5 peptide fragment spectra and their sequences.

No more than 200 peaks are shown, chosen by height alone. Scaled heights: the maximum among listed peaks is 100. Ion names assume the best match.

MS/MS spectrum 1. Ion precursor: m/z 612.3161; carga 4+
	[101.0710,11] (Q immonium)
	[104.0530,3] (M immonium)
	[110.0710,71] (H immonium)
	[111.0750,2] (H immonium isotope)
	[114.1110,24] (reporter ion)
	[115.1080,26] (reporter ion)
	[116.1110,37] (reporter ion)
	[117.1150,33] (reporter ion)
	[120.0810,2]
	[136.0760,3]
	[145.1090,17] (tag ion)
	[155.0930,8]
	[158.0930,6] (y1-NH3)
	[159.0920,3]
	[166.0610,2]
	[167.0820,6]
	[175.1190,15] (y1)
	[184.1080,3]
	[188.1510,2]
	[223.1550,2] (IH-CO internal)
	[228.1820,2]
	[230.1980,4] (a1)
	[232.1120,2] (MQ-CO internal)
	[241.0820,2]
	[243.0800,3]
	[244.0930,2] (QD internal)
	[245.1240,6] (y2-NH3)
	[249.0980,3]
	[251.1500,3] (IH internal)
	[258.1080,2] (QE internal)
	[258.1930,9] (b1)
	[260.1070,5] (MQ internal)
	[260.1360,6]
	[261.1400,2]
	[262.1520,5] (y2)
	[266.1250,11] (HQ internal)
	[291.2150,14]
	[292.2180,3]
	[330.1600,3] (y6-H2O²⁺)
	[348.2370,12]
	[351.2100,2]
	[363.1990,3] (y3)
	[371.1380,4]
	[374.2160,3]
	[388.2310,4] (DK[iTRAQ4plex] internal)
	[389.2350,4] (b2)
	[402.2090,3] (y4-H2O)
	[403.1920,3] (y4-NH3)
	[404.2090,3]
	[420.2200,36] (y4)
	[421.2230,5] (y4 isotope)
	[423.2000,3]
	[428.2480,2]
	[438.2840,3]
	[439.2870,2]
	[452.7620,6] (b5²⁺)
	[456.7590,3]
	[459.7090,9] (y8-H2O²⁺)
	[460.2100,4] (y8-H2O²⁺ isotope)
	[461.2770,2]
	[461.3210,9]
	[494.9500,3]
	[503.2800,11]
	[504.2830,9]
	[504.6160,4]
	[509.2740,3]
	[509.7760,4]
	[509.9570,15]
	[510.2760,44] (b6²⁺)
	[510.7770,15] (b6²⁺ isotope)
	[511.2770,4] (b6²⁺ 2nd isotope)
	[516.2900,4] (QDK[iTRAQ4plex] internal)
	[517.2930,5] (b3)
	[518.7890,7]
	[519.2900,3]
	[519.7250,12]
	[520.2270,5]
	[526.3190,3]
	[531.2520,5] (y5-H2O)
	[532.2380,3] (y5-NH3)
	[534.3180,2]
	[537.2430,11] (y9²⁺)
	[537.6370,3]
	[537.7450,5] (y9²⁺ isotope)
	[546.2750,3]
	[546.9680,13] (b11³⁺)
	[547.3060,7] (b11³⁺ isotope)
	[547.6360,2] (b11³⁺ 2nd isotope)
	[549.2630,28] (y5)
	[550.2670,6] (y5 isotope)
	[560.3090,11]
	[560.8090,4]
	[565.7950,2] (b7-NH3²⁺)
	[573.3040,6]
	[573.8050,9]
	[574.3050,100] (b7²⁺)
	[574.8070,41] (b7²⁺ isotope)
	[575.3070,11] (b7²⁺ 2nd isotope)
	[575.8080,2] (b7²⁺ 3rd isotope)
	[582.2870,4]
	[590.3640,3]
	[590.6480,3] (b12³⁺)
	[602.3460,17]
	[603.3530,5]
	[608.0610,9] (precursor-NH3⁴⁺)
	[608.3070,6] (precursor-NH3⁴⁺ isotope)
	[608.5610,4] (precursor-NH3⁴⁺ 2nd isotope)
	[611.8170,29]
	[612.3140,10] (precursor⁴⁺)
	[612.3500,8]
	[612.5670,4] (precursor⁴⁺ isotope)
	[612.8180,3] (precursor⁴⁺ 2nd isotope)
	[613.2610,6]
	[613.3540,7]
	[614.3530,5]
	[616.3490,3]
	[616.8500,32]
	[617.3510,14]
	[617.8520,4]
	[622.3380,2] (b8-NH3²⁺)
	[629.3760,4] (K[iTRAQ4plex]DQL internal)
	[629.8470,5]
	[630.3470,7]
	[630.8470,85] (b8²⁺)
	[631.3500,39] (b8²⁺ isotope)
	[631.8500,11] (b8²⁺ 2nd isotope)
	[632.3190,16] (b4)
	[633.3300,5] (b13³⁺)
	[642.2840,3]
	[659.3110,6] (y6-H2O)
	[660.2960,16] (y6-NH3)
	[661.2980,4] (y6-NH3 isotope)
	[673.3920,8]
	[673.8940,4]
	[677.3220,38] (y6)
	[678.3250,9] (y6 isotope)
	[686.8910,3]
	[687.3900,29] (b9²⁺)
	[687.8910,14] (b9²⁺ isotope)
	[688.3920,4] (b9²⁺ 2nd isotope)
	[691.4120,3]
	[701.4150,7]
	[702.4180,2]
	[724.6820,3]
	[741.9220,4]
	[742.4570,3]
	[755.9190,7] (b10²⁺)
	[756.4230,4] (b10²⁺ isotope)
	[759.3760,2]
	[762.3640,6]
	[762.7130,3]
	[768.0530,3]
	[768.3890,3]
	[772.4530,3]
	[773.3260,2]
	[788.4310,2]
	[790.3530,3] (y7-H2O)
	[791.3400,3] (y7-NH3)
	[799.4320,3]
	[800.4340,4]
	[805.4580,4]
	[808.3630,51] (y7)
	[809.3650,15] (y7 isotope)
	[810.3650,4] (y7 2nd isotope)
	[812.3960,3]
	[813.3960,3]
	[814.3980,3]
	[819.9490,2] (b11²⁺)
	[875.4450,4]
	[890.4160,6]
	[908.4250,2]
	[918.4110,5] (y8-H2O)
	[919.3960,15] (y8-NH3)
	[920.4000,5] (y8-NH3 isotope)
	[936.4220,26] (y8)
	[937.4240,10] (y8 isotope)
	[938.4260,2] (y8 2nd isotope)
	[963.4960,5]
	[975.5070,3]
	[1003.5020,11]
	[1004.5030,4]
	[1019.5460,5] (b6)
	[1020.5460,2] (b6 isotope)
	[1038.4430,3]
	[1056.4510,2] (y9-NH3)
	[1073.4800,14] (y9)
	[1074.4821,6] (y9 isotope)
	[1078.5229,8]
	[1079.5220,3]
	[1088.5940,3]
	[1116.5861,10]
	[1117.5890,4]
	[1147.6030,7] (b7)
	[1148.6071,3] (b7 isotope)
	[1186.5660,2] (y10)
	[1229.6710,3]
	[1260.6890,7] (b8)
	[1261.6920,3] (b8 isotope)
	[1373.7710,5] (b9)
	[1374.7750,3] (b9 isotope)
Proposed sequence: [iTRAQ4plex]-IMQDK[iTRAQ4plex]DQLIHQMQEGTSR (prob. 99%)
Mods: an iTRAQ 4-plex tag on the N-terminus and an iTRAQ 4-plex tag on K5; Intensity explained: 70%; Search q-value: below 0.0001; Order not shown by the fragments: none

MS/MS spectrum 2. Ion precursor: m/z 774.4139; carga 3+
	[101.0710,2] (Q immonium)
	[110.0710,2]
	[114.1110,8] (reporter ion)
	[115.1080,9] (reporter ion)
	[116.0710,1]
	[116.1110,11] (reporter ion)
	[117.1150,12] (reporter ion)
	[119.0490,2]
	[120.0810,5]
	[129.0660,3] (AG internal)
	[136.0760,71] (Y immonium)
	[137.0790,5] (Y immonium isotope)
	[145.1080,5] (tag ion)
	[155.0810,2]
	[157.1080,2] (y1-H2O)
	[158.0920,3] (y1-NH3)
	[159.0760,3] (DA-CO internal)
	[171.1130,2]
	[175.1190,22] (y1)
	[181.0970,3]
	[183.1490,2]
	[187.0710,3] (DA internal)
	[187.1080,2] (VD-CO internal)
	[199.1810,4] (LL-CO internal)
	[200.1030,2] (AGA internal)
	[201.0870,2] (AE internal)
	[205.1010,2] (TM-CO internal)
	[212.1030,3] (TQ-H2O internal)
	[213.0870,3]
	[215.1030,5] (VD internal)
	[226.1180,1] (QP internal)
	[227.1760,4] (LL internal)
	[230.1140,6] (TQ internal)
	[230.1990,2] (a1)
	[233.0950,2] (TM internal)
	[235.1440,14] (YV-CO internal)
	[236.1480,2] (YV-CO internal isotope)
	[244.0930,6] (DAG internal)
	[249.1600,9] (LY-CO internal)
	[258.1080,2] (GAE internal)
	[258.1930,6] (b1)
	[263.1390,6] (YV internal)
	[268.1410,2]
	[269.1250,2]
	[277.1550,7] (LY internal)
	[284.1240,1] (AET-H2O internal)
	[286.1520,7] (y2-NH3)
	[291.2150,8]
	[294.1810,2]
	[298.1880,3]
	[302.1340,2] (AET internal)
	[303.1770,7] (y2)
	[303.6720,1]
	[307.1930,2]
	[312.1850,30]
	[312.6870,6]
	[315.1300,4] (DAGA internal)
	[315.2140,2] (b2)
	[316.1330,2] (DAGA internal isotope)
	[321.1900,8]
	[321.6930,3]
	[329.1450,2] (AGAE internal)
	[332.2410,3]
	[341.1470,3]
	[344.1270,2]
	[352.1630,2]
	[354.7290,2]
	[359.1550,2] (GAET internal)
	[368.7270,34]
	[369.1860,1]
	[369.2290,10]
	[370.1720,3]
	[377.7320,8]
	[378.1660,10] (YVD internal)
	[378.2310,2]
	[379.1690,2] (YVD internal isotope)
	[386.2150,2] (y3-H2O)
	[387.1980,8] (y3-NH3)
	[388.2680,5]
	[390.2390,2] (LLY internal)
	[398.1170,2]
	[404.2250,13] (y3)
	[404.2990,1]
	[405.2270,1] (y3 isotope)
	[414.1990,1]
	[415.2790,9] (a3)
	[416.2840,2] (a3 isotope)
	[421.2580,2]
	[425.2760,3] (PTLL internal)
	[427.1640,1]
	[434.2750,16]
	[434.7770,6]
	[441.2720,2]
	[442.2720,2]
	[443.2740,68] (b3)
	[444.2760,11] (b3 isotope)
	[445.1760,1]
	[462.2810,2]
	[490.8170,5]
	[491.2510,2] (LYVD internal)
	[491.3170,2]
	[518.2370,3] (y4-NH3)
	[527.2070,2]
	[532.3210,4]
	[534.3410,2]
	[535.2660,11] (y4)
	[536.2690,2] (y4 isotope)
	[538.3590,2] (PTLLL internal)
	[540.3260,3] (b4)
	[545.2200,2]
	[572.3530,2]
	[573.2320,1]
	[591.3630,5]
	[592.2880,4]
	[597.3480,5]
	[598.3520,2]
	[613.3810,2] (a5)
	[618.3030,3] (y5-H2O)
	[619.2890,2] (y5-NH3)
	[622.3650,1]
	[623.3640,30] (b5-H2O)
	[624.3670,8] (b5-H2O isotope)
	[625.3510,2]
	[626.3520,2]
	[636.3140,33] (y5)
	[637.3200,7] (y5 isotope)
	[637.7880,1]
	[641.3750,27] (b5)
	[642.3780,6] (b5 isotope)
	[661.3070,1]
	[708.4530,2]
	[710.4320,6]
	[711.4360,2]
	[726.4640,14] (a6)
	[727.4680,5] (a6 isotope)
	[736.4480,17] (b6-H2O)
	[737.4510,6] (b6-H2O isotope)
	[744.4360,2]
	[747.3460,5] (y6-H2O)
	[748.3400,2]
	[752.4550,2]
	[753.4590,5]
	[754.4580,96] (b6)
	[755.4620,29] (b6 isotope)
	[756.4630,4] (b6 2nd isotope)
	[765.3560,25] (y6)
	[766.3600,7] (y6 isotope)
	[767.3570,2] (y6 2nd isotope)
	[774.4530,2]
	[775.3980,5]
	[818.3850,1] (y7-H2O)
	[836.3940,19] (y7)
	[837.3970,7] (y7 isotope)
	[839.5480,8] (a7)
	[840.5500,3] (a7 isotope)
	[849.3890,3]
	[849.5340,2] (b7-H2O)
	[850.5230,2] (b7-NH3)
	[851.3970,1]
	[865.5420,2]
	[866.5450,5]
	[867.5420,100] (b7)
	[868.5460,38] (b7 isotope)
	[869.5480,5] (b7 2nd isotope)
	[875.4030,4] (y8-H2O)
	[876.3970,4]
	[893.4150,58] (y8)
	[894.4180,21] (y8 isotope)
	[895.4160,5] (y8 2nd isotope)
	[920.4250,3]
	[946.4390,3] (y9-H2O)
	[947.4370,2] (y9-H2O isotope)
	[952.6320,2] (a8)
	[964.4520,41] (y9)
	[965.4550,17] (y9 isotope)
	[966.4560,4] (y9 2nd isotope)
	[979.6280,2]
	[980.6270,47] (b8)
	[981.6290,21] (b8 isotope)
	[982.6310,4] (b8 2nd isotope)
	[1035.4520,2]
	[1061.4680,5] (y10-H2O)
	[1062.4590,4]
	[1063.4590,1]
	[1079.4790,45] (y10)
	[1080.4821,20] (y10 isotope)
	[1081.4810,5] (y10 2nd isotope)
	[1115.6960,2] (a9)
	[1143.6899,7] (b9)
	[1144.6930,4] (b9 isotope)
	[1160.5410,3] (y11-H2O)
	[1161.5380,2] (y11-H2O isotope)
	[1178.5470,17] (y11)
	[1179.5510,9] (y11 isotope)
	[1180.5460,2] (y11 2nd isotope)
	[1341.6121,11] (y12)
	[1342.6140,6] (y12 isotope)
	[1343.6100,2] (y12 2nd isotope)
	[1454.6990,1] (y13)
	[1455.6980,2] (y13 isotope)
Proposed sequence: [iTRAQ4plex]-IGQPTLLLYVDAGAETMTQR (prob. 99%)
Mods: an iTRAQ 4-plex tag on the N-terminus; Intensity explained: 81%; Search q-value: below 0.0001; Order not shown by the fragments: none

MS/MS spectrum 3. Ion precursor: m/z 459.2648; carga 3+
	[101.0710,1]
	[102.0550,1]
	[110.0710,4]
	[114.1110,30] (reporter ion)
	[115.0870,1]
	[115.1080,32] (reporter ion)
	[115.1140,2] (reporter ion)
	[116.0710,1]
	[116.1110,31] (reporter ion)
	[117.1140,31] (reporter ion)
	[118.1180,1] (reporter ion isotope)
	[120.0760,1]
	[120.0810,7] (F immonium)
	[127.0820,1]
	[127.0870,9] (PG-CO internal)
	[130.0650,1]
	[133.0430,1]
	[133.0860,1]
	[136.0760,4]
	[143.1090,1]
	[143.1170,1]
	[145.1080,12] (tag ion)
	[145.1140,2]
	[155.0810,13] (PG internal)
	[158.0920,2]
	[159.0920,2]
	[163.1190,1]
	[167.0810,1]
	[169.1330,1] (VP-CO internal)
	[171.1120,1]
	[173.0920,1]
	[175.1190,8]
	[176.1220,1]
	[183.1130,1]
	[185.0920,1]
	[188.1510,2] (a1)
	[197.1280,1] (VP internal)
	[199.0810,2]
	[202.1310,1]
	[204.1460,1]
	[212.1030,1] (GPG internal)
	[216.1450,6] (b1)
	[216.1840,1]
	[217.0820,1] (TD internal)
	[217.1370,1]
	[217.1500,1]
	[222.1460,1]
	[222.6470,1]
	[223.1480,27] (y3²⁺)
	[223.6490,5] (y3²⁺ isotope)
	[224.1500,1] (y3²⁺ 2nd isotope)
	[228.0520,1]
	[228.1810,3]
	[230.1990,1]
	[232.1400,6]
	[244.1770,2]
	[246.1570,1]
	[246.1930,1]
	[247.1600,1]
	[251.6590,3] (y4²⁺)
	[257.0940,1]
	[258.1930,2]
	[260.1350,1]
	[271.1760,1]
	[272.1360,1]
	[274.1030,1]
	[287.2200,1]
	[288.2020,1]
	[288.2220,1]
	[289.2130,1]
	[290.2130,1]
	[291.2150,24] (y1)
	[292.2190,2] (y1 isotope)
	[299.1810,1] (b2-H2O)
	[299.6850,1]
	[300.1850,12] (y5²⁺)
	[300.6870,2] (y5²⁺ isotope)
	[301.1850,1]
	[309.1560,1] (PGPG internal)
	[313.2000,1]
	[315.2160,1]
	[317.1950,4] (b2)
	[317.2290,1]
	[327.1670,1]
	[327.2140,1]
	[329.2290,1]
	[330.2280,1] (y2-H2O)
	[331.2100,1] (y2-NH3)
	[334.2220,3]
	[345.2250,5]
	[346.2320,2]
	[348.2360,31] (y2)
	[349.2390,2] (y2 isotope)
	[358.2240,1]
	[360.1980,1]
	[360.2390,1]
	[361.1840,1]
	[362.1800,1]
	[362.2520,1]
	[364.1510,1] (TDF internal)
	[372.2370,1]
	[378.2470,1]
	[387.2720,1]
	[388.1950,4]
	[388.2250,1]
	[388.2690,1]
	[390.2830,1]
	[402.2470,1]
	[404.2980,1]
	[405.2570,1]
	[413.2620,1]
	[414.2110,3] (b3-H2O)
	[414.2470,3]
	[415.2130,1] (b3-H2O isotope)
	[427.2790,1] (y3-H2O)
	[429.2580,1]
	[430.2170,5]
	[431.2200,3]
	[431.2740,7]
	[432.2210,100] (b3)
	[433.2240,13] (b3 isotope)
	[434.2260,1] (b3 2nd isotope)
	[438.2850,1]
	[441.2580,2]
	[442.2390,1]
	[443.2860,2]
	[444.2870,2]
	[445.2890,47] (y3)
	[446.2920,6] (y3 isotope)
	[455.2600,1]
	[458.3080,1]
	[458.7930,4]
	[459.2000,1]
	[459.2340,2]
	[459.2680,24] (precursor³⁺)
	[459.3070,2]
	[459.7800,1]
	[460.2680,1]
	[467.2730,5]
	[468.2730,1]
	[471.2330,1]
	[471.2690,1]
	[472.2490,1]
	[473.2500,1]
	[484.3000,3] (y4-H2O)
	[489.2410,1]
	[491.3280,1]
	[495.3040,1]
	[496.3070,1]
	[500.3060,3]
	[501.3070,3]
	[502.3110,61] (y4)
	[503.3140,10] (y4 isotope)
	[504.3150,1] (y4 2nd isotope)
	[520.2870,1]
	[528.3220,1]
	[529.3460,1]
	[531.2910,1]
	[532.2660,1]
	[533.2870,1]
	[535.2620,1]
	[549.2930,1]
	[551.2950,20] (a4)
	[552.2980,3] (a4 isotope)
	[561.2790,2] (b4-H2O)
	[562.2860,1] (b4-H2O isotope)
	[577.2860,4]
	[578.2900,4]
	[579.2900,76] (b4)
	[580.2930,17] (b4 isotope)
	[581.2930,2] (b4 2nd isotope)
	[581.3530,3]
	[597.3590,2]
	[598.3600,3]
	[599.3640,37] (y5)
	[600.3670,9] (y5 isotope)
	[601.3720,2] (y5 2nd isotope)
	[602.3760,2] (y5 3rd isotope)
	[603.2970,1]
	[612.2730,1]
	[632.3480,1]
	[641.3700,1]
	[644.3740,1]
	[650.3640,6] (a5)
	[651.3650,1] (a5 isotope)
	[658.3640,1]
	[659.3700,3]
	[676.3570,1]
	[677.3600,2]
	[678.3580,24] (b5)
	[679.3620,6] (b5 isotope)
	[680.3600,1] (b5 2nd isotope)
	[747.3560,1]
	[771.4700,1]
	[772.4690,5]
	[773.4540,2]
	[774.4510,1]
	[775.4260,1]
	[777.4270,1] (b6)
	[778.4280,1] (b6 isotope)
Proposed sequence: [iTRAQ4plex]-ATDFVVPGPGK[iTRAQ4plex] (prob. 99%)
Mods: an iTRAQ 4-plex tag on the N-terminus and an iTRAQ 4-plex tag on K11; Intensity explained: 79%; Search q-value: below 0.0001; Order not shown by the fragments: none

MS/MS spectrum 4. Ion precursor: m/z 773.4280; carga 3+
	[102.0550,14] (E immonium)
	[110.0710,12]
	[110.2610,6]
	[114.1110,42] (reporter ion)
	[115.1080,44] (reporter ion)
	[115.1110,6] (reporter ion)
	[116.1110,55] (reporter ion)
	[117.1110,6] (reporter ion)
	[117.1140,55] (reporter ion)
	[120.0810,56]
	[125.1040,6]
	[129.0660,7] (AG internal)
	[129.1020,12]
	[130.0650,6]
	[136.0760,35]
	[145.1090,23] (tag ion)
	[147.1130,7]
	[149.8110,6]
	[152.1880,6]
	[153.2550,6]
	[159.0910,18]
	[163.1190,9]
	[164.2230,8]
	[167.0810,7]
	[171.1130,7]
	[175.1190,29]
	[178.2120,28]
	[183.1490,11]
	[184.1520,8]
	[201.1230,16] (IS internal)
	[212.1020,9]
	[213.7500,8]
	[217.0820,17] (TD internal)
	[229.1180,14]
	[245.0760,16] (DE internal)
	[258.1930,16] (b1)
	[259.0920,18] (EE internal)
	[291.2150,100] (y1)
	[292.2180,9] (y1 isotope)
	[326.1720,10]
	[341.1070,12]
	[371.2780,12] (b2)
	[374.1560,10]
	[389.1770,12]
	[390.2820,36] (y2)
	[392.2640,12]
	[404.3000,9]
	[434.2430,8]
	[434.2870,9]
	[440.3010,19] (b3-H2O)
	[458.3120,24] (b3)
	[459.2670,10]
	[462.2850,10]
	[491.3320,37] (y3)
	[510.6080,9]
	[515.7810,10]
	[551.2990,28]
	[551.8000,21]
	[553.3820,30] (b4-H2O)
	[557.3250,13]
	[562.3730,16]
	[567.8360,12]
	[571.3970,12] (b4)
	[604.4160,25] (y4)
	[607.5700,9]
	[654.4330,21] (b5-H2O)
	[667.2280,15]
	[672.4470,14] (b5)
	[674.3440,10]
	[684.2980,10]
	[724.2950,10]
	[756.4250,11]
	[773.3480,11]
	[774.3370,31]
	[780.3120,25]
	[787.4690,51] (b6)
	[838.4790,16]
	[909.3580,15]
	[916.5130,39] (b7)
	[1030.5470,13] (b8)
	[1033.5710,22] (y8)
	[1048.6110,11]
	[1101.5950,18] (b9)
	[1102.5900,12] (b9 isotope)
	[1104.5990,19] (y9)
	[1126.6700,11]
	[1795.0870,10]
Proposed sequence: [iTRAQ4plex]-LISLTDENALAGNEELTVK[iTRAQ4plex] (prob. 99%)
Mods: an iTRAQ 4-plex tag on the N-terminus and an iTRAQ 4-plex tag on K19; Intensity explained: 54%; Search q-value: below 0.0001; Order not shown by the fragments: G12-E15

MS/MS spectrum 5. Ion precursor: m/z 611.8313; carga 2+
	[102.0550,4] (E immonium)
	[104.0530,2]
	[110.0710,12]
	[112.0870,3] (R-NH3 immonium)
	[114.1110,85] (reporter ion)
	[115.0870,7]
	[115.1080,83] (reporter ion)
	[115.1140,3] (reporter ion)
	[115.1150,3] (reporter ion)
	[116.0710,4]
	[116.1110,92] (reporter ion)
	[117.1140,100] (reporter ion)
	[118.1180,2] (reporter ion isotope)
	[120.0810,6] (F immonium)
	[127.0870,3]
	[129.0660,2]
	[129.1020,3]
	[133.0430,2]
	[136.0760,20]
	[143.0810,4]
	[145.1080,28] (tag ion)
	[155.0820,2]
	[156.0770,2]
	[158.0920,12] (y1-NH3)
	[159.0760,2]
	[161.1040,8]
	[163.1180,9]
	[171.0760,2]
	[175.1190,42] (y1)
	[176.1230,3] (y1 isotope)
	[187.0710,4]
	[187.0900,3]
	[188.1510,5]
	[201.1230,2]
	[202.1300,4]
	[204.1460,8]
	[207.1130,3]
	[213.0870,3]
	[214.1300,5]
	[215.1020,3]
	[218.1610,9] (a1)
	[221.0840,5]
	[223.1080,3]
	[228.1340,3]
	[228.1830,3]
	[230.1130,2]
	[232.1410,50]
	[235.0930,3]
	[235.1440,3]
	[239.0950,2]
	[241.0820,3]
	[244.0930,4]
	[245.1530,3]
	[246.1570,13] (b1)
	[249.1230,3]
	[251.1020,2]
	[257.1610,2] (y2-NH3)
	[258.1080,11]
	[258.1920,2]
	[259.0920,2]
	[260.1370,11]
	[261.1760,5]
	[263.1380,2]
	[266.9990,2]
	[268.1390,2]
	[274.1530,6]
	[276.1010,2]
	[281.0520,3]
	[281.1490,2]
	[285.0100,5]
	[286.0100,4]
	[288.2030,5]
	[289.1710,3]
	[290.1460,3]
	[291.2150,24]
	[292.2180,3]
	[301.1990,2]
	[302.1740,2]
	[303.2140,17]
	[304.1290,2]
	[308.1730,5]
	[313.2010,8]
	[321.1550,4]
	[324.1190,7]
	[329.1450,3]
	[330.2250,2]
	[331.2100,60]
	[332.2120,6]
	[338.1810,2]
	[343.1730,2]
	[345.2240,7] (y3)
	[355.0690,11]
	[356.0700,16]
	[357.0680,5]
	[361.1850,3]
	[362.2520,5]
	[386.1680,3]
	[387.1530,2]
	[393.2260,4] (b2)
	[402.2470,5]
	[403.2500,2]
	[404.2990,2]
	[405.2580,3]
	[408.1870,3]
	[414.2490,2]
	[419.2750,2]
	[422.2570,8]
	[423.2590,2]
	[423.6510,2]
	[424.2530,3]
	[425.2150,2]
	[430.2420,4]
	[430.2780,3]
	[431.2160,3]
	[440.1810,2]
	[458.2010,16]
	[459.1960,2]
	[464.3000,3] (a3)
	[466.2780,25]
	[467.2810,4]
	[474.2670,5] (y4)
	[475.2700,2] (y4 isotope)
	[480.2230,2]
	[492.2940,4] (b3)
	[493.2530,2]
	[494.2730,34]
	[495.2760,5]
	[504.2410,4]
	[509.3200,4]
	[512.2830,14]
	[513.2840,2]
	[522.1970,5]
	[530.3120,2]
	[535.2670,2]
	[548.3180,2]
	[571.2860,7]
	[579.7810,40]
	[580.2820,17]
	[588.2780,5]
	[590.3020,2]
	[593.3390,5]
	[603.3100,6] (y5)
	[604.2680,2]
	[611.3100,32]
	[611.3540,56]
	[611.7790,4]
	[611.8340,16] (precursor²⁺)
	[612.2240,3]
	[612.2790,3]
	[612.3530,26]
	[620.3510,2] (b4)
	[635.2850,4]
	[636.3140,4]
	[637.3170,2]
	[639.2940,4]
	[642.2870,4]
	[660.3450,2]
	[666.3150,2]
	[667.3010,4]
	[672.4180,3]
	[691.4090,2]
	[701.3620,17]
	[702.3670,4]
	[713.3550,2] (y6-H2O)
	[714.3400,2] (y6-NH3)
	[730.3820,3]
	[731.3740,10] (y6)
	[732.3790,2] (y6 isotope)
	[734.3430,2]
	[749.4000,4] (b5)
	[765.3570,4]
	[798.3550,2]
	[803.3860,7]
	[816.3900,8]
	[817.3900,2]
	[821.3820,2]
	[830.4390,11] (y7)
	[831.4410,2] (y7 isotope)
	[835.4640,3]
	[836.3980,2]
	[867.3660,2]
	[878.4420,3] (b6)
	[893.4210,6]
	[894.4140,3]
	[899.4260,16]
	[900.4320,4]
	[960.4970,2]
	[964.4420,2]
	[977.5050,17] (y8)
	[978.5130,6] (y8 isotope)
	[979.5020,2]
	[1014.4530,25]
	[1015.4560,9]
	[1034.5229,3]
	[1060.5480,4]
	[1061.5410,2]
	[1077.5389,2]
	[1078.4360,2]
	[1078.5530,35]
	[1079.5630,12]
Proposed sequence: [iTRAQ4plex]-TFVQEEAVR (prob. 99%)
Mods: an iTRAQ 4-plex tag on the N-terminus; Intensity explained: 36%; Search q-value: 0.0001; Order not shown by the fragments: A7-V8

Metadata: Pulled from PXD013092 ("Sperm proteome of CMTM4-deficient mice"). The sample material stems from Mus musculus. Proteins were proteolysed with trypsin. Instrument used: Q Exactive.